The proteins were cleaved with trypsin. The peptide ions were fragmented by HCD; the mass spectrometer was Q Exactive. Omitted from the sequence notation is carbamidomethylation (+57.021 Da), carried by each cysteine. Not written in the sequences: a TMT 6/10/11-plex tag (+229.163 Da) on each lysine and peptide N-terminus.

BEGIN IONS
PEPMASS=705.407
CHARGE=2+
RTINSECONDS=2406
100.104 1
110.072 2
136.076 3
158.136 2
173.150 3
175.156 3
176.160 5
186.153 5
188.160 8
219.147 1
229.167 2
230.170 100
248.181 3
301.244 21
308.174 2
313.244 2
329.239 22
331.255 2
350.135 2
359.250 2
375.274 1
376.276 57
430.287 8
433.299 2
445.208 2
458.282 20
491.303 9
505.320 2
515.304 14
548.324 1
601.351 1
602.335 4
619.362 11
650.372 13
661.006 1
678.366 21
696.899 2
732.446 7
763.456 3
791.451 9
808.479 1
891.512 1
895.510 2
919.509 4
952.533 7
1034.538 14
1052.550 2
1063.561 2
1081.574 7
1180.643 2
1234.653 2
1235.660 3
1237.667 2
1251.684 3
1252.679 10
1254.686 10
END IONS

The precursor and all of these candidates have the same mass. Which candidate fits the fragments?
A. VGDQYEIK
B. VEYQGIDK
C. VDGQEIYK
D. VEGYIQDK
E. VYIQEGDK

Option D, VEGYIQDK.

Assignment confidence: very high
Interpreted peaks: 230.170: cleaved tag, 376.276: y1, 329.239: b1, 301.244: a1, 678.366: b4, 458.282: b2, 1034.538: b7, 515.304: b3, 650.372: a4, 619.362: y3, 791.451: b5, 491.303: y2, 430.287: a2, 1081.574: y7, 952.533: y6, 732.446: y4, 919.509: b6, 602.335: y3-NH3, 136.076: imm(Y), 763.456: a5, 895.510: y5, 350.135: internal EGY, 696.899: parent-NH3++, 1063.561: y7-H2O, 359.250: y1-NH3, 601.351: y3-H2O, 891.512: a6